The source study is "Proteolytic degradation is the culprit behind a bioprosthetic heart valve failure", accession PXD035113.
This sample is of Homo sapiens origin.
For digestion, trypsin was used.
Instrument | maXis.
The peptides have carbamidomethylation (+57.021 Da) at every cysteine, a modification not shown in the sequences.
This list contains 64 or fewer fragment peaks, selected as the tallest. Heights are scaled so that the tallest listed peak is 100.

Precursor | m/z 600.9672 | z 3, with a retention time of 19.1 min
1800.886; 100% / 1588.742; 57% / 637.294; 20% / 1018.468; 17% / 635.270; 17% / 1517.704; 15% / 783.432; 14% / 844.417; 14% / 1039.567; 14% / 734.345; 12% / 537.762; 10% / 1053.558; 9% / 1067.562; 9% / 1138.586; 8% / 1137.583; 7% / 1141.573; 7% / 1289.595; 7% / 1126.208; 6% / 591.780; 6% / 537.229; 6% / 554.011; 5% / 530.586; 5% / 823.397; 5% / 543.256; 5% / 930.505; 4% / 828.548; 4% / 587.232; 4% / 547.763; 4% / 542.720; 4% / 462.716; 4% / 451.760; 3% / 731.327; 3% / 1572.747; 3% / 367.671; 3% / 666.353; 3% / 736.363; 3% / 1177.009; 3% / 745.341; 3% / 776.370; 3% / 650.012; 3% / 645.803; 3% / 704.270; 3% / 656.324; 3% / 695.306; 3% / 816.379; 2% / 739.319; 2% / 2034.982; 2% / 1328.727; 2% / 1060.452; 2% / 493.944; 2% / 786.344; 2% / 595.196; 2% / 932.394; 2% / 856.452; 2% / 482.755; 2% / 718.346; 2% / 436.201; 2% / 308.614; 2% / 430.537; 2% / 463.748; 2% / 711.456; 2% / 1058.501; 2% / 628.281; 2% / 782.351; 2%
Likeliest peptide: IVALDRDFHVHCYR
Confidence in the match: 0.90
Molecular formula: C80H121N25O21S
Monoisotopic mass: 1799.8890 Da
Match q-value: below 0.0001
Neutral mass: 1799.880 Da
Residues whose order the peaks leave open: L4-D5, R6-D7, H11-R14
Identified fragments: {"635.270": "y4", "734.345": "y5", "367.671": "y5++", "436.201": "y6++", "1018.468": "y7", "1289.595": "y9", "1517.704": "y11", "1588.742": "y12", "844.417": "y13++", "783.432": "b7", "930.505": "b8", "1067.562": "b9", "1039.567": "a9", "1800.886": "parent"}